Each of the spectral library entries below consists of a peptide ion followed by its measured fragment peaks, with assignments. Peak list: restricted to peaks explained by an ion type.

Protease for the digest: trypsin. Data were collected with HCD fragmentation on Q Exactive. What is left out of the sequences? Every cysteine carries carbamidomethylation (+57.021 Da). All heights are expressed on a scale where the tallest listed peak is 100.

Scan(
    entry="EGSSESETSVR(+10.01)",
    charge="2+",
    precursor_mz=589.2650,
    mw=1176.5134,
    mz=[991.453, 904.430, 817.394, 799.381, 688.351, 670.337, 601.320, 472.276, 472.169, 371.228, 343.126, 284.196, 256.093, 217.082, 199.072, 189.087, 187.072, 185.127, 175.071, 171.077, 169.061, 157.061, 147.077, 102.056],
    intensity=[14, 24, 36, 11, 100, 8, 26, 42, 6, 18, 9, 7, 12, 17, 33, 8, 15, 26, 7, 6, 23, 11, 11, 23],
    ann=["y9", "y8", "y7", "y7-H2O", "y6", "y6-H2O", "y5", "y4", "b5-H2O", "y3", "b4-H2O", "y2", "b3-H2O", "int SE", "int SE-H2O", "int TS", "b2", "y1", "int SS", "int TS-H2O", "b2-H2O", "int SS-H2O", "int SS-CO", "a1"]
)
Match probability: 99%